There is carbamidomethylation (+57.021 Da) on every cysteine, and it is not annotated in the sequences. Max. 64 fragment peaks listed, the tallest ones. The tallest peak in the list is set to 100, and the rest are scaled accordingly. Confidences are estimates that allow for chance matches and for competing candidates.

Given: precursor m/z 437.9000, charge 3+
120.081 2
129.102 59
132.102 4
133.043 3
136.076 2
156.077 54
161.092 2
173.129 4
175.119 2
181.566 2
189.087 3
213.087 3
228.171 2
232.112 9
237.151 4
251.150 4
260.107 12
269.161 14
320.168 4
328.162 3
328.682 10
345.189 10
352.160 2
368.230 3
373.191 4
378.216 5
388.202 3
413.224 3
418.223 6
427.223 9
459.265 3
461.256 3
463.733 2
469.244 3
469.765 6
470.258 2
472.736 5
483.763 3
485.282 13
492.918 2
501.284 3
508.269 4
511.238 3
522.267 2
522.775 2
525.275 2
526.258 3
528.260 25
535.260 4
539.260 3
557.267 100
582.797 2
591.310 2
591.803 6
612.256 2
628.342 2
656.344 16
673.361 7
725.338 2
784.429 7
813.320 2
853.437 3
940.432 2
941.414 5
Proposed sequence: STRPDVKCVIH [confident, 99%]
PTMs: only the fixed ones; Elemental formula: C55H94N18O17S; Calculated mass: 1310.6765 Da; Share of listed intensity explained: 62%; Bond coverage: 8 of 10; From protein: Gamma-adducin (ADD3, Q9UEY8); Taxon: Homo sapiens
Fragment annotation:
| m/z | ion |
|---|---|
| 133.043 | imm C(cam) |
| 156.077 | y1 |
| 161.092 | a2 |
| 189.087 | b2 |
| 213.087 | int(PD) |
| 228.171 | int(VK) |
| 232.112 | int(CV-CO) |
| 251.150 | y2-H2O |
| 260.107 | int(CV) |
| 269.161 | y2 |
| 320.168 | y5-NH3++ |
| 328.162 | b3-NH3 |
| 328.682 | y5++ |
| 345.189 | b3 |
| 368.230 | y3 |
| 373.191 | int(CVI) |
| 378.216 | y6++ |
| 388.202 | int(VKC) |
| 463.733 | b8-H2O++ |
| 472.736 | b8++ |
| 501.284 | int(KCVI) |
| 522.267 | b9++ |
| 528.260 | y4 |
| 539.260 | b5-H2O |
| 557.267 | b5 |
| 656.344 | precursor++ |
| 784.429 | b7 |

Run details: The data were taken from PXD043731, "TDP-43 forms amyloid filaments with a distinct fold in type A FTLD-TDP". Sample from Homo sapiens. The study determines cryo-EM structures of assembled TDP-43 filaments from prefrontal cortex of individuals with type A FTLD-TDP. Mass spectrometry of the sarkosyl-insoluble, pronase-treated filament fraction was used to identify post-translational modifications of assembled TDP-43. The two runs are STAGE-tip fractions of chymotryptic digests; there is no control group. Digest: chymotrypsin. Acquisition: HCD on Orbitrap Eclipse.